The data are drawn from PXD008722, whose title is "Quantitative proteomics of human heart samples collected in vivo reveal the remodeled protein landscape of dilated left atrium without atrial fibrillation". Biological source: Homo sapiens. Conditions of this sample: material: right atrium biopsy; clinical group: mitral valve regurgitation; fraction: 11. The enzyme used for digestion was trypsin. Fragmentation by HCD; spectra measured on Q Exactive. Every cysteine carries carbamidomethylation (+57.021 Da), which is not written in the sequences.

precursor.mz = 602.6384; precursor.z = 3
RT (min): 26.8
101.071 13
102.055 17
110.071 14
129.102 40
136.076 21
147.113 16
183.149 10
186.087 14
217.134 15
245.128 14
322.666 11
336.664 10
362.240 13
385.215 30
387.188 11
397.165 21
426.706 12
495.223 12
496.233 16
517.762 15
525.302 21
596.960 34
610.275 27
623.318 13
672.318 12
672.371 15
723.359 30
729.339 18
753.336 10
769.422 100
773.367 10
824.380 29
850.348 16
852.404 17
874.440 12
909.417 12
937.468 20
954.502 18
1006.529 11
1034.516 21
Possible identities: {"VCHVNLEGQPFYSKK": "almost certain"}
Elemental formula: C81H124N22O23S
Error: +0.2 ppm
Cleavages seen: 11 of 14
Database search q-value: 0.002
Measured neutral mass: 1804.893 Da
Termini: one end was not made by the enzyme
Residues whose order the peaks leave open: V1-H3, S13-K14
Peak assignments:
- 769.422: y6
- 129.102: y1-H2O
- 596.960: p-NH3+++
- 723.359: b6
- 385.215: y6++
- 610.275: b5
- 397.165: b3
- 525.302: y4
- 136.076: imm Y
- 937.468: y8-NH3
- 954.502: y8
- 852.404: b7
- 102.055: imm E
- 147.113: y1
- 496.233: b4
- 672.371: y5
- 217.134: internal PF-CO
- 245.128: internal PF
- 110.071: imm H
- 186.087: internal GQ
- 362.240: y3
- 101.071: imm Q
- 623.318: internal PFYSK
- 495.223: internal PFYS
- 426.706: b7++
- 909.417: b8